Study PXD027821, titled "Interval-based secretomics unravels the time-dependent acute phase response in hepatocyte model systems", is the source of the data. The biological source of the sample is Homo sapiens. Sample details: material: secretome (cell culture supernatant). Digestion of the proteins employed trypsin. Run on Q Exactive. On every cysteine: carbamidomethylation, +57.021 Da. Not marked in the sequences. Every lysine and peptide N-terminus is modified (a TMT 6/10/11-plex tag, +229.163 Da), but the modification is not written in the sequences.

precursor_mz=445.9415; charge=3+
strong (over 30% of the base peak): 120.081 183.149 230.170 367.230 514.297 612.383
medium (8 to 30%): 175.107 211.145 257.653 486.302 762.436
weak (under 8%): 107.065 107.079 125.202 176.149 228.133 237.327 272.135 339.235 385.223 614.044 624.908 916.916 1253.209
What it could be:
  HFPIPLINR (90%)
Modifications: only the fixed ones | Elemental formula: C61[13C]4H103N16[15N]O13 | Monoisotopic mass: 1334.8026 Da | Precursor mass error: +0.1 ppm | Share of listed intensity explained: 87% | Taxon: Homo sapiens | Measured neutral mass: 1334.803 Da | Residues whose order the peaks leave open: P3-I4, P5-R9
Explained peaks:
120.081: imm(F)
183.149: PI-CO internal
211.145: PI internal
228.133: IN internal
230.170: cleaved tag
257.653: b2++
272.135: y2-NH3
339.235: a1
367.230: b1
385.223: y3-NH3
486.302: a2
514.297: b2
612.383: y5